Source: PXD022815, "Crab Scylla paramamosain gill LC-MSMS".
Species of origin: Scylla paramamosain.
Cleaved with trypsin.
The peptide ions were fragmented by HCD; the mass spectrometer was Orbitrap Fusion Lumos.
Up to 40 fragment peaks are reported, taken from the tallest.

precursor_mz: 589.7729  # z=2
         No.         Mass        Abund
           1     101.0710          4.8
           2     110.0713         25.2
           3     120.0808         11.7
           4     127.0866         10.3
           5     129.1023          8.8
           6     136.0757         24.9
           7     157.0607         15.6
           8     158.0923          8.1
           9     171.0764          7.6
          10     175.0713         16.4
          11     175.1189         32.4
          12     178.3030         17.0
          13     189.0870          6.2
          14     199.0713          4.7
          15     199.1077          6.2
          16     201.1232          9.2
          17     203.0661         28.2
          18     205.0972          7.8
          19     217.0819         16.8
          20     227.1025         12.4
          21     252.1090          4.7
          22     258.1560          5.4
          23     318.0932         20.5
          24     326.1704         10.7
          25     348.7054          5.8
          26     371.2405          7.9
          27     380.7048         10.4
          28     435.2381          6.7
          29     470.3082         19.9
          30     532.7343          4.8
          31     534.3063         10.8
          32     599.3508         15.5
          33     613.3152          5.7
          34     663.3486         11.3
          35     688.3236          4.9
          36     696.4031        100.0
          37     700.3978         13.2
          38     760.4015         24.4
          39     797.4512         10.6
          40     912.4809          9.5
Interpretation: SDDTPEVLM[Oxidation]R (0.99)
Mods: oxidation on M9
Elemental formula: C47H79N13O20S
Monoisotopic mass: 1177.5285 Da
Precursor mass error: +2.3 ppm
Explained intensity: 61%
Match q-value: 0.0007
What each peak is: 175.1189 (y(1)); 435.2381 (y(3)); 534.3063 (y(4)); 663.3486 (y(5)); 760.4015 (y(6)); 380.7048 (y(6)++); 203.0661 (b(2)); 318.0932 (b(3)); 158.0923 (y(1)-NH3); 258.1560 (y(2)-CH4SO); 371.2405 (y(3)-CH4SO); 470.3082 (y(4)-CH4SO); 599.3508 (y(5)-CH4SO); 696.4031 (y(6)-CH4SO); 348.7054 (y(6)-CH4SO++); 797.4512 (y(7)-CH4SO); 912.4809 (y(8)-CH4SO); 175.0713 (a(2)); 326.1704 (internal PEV)